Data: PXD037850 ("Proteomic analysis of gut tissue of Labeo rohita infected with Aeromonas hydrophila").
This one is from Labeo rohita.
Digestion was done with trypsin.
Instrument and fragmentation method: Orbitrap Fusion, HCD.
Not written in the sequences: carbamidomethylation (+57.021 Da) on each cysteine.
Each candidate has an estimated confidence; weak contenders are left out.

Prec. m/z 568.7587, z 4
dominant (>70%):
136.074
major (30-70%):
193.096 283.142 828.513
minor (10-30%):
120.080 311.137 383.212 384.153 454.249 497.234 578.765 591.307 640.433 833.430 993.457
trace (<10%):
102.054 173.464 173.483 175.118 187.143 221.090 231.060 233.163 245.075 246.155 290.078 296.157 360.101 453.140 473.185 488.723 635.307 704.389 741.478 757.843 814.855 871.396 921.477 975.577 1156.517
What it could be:
* GYYFIDDELYCEIHAHAR (prob. 99%)
Mods: only the fixed ones; Mass error: +0.1 ppm; Matched intensity: 81%; Protein's organism: Labeo rohita
Peaks accounted for:
175.118: y1+
246.155: y2+
383.212: y3+
454.249: y4+
591.307: y5+
296.157: y5++
704.389: y6+
833.430: y7+
993.457: y8+
497.234: y8++
1156.517: y9+
578.765: y9++
635.307: y10++
814.855: y13++
871.396: y14++
221.090: b2+
384.153: b3+
488.723: y8-NH3++
193.096: a2+
231.060: internal-DD
245.075: internal-DE
283.142: internal-YF-CO
290.078: internal-CE
311.137: internal-YF
360.101: internal-DDE
453.140: internal-YCE
473.185: internal-IDDE
102.054: immonium E
120.080: immonium F
136.074: immonium Y